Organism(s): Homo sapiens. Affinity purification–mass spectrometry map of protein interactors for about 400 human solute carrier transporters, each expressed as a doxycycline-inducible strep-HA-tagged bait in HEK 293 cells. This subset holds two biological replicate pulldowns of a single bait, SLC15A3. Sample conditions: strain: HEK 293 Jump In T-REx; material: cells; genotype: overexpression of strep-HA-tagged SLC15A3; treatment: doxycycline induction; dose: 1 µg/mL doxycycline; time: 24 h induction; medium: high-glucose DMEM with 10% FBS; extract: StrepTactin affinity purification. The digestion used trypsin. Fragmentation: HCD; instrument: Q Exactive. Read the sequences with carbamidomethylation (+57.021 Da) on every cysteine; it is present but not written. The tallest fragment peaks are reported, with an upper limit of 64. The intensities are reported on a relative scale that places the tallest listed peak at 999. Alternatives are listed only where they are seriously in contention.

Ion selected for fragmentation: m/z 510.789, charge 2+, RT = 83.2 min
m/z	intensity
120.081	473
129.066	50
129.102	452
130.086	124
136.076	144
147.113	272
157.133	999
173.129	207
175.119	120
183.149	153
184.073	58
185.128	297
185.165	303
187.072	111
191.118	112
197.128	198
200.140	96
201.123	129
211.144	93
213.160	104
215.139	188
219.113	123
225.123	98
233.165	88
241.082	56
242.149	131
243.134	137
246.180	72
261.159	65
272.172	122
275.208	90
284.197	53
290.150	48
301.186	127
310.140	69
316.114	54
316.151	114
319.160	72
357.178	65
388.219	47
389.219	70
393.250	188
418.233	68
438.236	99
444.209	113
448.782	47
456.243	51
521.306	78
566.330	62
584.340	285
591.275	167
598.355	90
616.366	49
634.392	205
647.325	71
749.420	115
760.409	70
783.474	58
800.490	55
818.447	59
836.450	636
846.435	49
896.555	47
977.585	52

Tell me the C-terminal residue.
Lysine, K.

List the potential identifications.
ALSDLQFVK, 0.99

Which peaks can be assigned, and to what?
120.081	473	F immonium
129.066	50	?
129.102	452	y1-H2O+
130.086	124	y1-NH3+
136.076	144	?
147.113	272	y1+
157.133	999	a2+
173.129	207	?
175.119	120	?
183.149	153	?
184.073	58	?
185.128	297	b2+
185.165	303	?
187.072	111	?
191.118	112	?
197.128	198	?
200.140	96	?
201.123	129	?
211.144	93	?
213.160	104	?
215.139	188	?
219.113	123	?
225.123	98	?
233.165	88	?
241.082	56	?
242.149	131	?
243.134	137	?
246.180	72	y2+
261.159	65	y4++
272.172	122	?
275.208	90	?
284.197	53	?
290.150	48	?
301.186	127	?
310.140	69	?
316.114	54	?
316.151	114	LSD internal
319.160	72	?
357.178	65	DLQ internal
388.219	47	?
389.219	70	LQF internal
393.250	188	y3+
418.233	68	?
438.236	99	?
444.209	113	SDLQ internal
448.782	47	?
456.243	51	?
521.306	78	y4+
566.330	62	?
584.340	285	?
591.275	167	?
598.355	90	?
616.366	49	?
634.392	205	y5+
647.325	71	?
749.420	115	y6+
760.409	70	?
783.474	58	?
800.490	55	?
818.447	59	y7-H2O+
836.450	636	y7+
846.435	49	?
896.555	47	?
977.585	52	?

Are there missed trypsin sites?
None present.